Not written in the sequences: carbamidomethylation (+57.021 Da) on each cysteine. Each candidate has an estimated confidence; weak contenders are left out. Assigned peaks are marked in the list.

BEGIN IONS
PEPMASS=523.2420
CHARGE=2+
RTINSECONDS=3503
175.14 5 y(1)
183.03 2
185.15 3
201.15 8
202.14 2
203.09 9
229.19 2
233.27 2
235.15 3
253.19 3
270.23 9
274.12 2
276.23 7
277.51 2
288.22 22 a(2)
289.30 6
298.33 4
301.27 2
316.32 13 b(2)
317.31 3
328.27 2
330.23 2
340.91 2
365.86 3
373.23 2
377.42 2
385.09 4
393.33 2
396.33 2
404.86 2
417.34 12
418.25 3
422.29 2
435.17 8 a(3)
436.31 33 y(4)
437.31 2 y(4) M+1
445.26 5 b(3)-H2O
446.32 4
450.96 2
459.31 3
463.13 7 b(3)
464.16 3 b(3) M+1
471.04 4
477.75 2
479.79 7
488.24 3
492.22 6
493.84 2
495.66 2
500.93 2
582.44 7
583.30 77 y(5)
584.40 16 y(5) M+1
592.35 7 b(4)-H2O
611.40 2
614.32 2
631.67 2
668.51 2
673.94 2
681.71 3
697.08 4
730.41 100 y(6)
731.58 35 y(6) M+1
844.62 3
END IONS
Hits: {"WEFFSSSR": 0.80}

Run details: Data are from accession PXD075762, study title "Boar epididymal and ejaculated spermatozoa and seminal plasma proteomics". This one is from Sus scrofa domesticus. The enzyme used for digestion was trypsin. Fragmentation: CID; instrument: LTQ Orbitrap Velos. Low-resolution MS/MS; allow 0.5 m/z on fragment masses.